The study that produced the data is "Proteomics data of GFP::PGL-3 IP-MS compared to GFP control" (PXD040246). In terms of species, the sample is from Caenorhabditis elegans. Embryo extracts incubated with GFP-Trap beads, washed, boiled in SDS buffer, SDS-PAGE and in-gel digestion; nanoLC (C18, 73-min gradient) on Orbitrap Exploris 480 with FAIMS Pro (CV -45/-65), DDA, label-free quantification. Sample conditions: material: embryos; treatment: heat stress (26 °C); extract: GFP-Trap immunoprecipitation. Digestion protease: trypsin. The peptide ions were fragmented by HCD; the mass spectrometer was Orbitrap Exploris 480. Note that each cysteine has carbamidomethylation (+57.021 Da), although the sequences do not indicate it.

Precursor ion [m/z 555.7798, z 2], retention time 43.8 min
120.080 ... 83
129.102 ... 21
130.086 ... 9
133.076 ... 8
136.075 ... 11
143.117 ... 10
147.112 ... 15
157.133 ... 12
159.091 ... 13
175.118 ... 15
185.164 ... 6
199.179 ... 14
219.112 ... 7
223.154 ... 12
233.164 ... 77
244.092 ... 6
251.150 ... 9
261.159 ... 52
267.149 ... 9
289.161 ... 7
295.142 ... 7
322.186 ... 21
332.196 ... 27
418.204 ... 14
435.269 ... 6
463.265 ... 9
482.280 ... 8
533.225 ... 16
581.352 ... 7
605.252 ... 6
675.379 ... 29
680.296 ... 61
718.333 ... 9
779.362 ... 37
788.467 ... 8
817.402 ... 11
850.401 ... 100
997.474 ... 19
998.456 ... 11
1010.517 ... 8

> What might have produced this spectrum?
  LFAVFDENR [confident]

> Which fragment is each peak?
m/z 850.401: y7
m/z 120.080: imm F
m/z 233.164: a2
m/z 680.296: y5
m/z 261.159: b2
m/z 779.362: y6
m/z 332.196: b3
m/z 997.474: y8
m/z 533.225: y4
m/z 175.118: y1
m/z 418.204: y3
m/z 219.112: int(FA)
m/z 289.161: y2
m/z 244.092: int(EN)

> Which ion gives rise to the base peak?
m/z 850.401, ion y7, the last 7 residues (AVFDENR), charge 1+.

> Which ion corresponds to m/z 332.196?
At m/z 332.196 the ion is b3, which denotes the first 3 residues (LFA), charge 1+.

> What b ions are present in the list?
b2 and b3.